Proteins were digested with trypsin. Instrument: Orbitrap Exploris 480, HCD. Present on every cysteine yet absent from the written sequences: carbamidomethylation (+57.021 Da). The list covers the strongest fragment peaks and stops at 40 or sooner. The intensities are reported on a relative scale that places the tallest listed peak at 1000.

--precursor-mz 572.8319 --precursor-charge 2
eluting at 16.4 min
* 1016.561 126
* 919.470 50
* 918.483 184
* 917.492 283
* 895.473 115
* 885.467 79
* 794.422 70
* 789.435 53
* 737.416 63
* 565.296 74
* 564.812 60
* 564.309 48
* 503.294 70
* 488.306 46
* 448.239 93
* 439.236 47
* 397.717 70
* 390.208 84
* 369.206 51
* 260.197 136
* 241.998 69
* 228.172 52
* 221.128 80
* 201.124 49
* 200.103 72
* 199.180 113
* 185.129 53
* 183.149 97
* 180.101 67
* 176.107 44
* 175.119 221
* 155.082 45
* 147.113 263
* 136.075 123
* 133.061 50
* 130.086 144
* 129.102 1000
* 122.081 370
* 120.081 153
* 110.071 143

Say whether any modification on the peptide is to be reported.
Modifications to report: none.

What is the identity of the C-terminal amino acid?
That is lysine (K).

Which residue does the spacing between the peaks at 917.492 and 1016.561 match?
Between the peaks lies a gap of 99.069, matching valine (V), for which the residue mass is 99.068.

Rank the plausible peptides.
KVGAATEVELK - very strong, 99%

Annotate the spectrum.
147.11,y1+
260.20,y2+
488.31,y4+
789.44,y7+
917.49,y9+
1016.56,y10+
228.17,b2+
885.47,b9+
129.10,y1-H2O+
130.09,y1-NH3+
200.10,int(GAA)